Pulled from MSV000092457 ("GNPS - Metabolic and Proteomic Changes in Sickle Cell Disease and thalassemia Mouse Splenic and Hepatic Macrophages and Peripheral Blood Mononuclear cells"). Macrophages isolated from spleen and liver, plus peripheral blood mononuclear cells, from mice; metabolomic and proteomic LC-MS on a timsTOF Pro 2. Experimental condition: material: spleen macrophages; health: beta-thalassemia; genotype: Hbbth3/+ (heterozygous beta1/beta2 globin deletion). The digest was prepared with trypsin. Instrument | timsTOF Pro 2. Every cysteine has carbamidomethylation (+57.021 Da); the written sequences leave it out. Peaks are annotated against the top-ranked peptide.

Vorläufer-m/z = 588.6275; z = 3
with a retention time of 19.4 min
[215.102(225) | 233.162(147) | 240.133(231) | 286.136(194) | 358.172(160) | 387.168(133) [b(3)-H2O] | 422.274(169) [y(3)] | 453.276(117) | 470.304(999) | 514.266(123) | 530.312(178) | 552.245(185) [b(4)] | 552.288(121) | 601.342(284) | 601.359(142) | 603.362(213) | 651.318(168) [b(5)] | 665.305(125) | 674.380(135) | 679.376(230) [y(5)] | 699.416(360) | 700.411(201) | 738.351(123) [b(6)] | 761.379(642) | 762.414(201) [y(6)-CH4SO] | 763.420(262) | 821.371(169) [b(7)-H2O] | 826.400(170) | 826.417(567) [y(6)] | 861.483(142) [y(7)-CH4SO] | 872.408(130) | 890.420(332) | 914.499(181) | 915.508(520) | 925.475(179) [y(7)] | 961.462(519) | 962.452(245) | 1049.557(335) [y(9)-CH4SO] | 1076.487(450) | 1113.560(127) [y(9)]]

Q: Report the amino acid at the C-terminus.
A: Lysine [K].

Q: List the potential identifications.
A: M[+15.9949]KEFVSTVM[+15.9949]EQFKK, confident
Likely co-fragmented peptide: VDAECMPVVR, 2+, precursor 588.28. Ions: b(2) 215.10, y(6) 761.38, y(7) 890.42, y(8) 961.46, y(9) 1076.49